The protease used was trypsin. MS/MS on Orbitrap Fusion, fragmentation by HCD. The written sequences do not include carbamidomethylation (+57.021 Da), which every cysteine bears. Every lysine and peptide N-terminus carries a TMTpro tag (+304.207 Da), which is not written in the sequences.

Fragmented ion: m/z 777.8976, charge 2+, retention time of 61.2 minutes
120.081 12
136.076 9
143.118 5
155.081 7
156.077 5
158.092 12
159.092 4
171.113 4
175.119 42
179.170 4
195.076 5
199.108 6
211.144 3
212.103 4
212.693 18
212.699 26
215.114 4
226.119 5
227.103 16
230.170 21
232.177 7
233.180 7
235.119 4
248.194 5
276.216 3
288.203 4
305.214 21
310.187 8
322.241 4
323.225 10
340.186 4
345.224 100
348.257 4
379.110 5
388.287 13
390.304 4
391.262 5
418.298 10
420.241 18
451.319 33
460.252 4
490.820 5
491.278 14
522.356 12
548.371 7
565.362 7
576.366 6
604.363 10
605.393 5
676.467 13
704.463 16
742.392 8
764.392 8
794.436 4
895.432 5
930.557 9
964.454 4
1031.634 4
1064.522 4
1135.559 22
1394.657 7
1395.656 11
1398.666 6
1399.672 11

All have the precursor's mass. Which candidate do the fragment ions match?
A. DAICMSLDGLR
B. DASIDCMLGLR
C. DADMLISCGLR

It is A, DAICMSLDGLR. Series b and y, matched ions: 11 for A, 7 for B and 7 for C.

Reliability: near certain
Peak identities:
m/z 345.22: y3
m/z 175.12: y1
m/z 1135.56: y10
m/z 305.21: tag ion
m/z 420.24: b1
m/z 491.28: b2
m/z 158.09: y1-NH3
m/z 604.36: b3
m/z 764.39: b4
m/z 576.37: a3
m/z 895.43: b5
m/z 379.11: internal CMS
m/z 288.20: y2
m/z 964.45: b6-H2O
m/z 460.25: y4
m/z 1064.52: y9